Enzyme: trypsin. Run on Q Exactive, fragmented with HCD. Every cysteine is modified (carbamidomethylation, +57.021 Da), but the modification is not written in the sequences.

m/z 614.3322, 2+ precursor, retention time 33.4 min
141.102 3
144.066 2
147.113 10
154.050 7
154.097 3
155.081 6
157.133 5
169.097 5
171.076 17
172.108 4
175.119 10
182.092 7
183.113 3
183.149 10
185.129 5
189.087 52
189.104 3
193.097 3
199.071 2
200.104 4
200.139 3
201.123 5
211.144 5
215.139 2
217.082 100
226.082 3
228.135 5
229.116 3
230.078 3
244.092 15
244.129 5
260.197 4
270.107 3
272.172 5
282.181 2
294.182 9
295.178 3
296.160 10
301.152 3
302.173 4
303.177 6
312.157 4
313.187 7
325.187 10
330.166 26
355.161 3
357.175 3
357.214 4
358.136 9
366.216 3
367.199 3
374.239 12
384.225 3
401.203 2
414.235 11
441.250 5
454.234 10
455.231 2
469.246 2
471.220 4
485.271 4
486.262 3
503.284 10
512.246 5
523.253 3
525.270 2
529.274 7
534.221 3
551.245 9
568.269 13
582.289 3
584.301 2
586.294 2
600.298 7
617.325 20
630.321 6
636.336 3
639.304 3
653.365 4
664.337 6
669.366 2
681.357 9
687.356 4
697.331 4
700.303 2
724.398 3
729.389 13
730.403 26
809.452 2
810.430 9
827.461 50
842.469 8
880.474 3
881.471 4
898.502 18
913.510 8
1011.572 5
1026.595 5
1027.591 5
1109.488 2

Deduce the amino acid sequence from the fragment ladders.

The precursor, m/z 614.3322 with charge state 2+, has neutral mass 1226.650 Da.

The y-ion series, read from the C-terminus, with a start of 19.018 (water plus a proton):
y1 147.113: +128.095 = K
y2 260.197: +113.084 = L/I
y3 374.239: +114.042 = N
y4 503.284: +129.045 = E
y5 617.325: +114.041 = N
y6 730.403: +113.078 = L/I
y7 827.461: +97.058 = P
y8 898.502: +71.041 = A
How far from the last y ion to MH+? 329.16 = a gap, left open

Reading the b ions from the N-terminus, with a proton (1.007) as the start:
b2 217.082: +216.075 = a gap (could be D + T, or E + S, in either order)
b3 330.166: +113.084 = L/I
b4 401.203: +71.037 = A

Sequence with mass gaps: {216.075}LAPLNENLK. Read L as L or I.

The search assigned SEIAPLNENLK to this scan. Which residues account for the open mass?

216.075 = SE (calculated 216.075)
Peptide mass: 1226.651 Da (calculated).

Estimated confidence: very strong, 99%
Matched peaks:
mz,ion
141.102,internal-AP-CO
147.113,y1
157.133,internal-IA-CO
169.097,internal-AP
183.149,internal-PL-CO
185.129,internal-IA
189.087,a2
199.071,b2-H2O
200.139,internal-LN-CO
211.144,internal-PL
217.082,b2
226.082,internal-NE-H2O
228.135,internal-LN
244.092,internal-NE
260.197,y2
282.181,internal-IAP
302.173,a3
312.157,b3-H2O
325.187,internal-PLN
330.166,b3
357.175,internal-LNE
357.214,y3-NH3
358.136,internal-NEN
374.239,y3
401.203,b4
414.235,y7 2+
471.220,internal-LNEN
485.271,y4-H2O
503.284,y4
568.269,internal-PLNEN
600.298,y5-NH3
617.325,y5
681.357,internal-PLNENL
730.403,y6
809.452,y7-H2O
810.430,y7-NH3
827.461,y7
881.471,y8-NH3
898.502,y8